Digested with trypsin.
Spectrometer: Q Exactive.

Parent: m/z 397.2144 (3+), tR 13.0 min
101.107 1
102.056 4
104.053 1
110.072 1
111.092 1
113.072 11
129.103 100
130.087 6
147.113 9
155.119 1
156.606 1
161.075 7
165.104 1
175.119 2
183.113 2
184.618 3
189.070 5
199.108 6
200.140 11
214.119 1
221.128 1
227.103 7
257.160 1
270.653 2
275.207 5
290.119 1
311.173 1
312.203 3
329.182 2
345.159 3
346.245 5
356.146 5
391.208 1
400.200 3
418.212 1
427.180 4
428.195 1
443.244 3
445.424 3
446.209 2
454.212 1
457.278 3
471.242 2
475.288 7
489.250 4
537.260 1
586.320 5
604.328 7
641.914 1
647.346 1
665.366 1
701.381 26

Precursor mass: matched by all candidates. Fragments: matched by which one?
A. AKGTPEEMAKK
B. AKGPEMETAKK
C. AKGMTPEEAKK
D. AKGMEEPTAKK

C
Count the b and y ions that match: 5 for A, 5 for B, 9 for C and 5 for D.

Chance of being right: 99%
Peak labels: {"101.107": "K immonium", "102.056": "E immonium", "104.053": "M immonium", "129.103": "y1-H2O", "130.087": "y1-NH3", "147.113": "y1", "183.113": "b2-NH3", "200.140": "b2", "257.160": "b3", "275.207": "y2", "290.119": "internal GMT", "311.173": "internal EAK-H2O", "329.182": "internal EAK", "346.245": "y3", "356.146": "internal PEE", "391.208": "precursor-H2O^3", "418.212": "internal KGMT", "427.180": "internal PEEA", "457.278": "y4-H2O", "471.242": "b5-H2O", "475.288": "y4", "489.250": "b5", "586.320": "y5-H2O", "604.328": "y5", "701.381": "y6"}